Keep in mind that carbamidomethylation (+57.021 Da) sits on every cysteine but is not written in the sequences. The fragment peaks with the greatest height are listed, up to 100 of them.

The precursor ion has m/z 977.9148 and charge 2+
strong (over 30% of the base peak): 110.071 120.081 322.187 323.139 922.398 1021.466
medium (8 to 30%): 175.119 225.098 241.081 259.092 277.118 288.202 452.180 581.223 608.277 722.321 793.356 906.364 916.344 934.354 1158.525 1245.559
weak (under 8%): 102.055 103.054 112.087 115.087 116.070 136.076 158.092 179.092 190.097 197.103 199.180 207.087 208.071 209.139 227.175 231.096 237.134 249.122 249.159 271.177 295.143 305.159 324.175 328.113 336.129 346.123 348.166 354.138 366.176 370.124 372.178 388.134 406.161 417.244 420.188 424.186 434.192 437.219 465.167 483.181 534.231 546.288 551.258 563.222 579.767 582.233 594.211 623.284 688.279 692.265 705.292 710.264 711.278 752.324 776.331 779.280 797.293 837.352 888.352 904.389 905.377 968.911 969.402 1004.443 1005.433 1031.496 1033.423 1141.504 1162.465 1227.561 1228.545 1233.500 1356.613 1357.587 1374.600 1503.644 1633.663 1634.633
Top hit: [+27.9949]-FFEEESHVEANGNDFR (confidence 90%)
Mass error: +1.1 ppm | Matched intensity: 88% | Bonds covered: 13 of 15 | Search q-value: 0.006
Peak identities:
102.055: immonium E
110.071: immonium H
112.087: immonium R-NH3
120.081: immonium F
158.092: y1-NH3
175.119: y1
197.103: internal-SH-CO
207.087: internal-SH-H2O
209.139: internal-HV-CO
225.098: internal-SH
231.096: internal-EE-CO
237.134: internal-HV
241.081: internal-EE-H2O
249.122: internal-FE-CO
259.092: internal-EE
277.118: internal-FE
295.143: a2
305.159: y2-NH3
322.187: y2
323.139: b2
328.113: internal-EES-H2O
336.129: internal-ESH-H2O
346.123: internal-EES
348.166: internal-HVE-H2O
354.138: internal-ESH
366.176: internal-HVE
370.124: internal-EEE-H2O
388.134: internal-EEE
406.161: internal-FEE
420.188: y3-NH3
424.186: a3
452.180: b3
483.181: internal-EESH
534.231: y4-NH3
551.258: y4
579.767: y10 2+
581.223: b4
608.277: y5
623.284: y11 2+
705.292: y6-NH3
710.264: b5
722.321: y6
752.324: y13 2+
776.331: y7-NH3
779.280: b6-H2O
793.356: y7
797.293: b6
904.389: y8-H2O
905.377: y8-NH3
906.364: a7
916.344: b7-H2O
922.398: y8
934.354: b7
968.911: precursor-H2O 2+
969.402: precursor-NH3 2+
1004.443: y9-NH3
1005.433: a8
1021.466: y9
1033.423: b8
1141.504: y10-NH3
1158.525: y10
1162.465: b9
1233.500: b10
1245.559: y11
1374.600: y12
1503.644: y13

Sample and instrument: Proteins were proteolysed with trypsin. Mass spectrometer used: Q Exactive.